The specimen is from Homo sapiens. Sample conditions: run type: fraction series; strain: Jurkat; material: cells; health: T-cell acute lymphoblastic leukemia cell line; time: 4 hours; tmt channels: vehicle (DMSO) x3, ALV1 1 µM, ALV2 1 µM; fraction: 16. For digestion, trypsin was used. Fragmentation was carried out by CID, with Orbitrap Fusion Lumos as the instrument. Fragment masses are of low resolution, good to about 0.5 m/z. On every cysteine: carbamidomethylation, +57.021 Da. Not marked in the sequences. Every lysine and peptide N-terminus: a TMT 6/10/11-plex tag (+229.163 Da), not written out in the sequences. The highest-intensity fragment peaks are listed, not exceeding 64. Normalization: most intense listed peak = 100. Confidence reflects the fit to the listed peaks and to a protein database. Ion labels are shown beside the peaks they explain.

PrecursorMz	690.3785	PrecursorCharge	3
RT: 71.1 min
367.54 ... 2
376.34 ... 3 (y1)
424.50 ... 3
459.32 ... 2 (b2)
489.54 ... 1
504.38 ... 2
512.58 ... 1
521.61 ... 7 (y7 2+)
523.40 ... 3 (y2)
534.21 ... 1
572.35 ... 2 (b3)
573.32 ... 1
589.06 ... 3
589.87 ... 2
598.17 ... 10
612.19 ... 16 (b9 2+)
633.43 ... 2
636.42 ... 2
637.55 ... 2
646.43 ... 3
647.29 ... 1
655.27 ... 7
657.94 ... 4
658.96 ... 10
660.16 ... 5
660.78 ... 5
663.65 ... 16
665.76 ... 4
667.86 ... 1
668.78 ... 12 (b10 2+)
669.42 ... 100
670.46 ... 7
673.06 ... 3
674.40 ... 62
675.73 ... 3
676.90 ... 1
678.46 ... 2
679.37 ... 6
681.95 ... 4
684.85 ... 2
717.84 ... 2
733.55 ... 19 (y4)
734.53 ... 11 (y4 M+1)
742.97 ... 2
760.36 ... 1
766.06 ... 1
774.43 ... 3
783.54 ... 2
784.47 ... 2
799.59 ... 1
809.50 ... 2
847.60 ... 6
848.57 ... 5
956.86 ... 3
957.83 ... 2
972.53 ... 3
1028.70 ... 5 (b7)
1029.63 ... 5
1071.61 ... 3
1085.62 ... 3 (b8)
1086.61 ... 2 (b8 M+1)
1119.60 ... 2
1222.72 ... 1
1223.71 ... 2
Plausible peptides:
- TQLLNNDGHNPLM(ox)K (99%)
Formula: C83[13C]8H151N23[15N]2O27S; Precursor mass error: -0.2 ppm; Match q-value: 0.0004; Protein: Dedicator of cytokinesis protein 11 (DOCK11, Q5JSL3); Precursor neutral mass: 2068.114 Da; Order not fixed by the main ion series: T1-Q2, L4-D7, P11-L12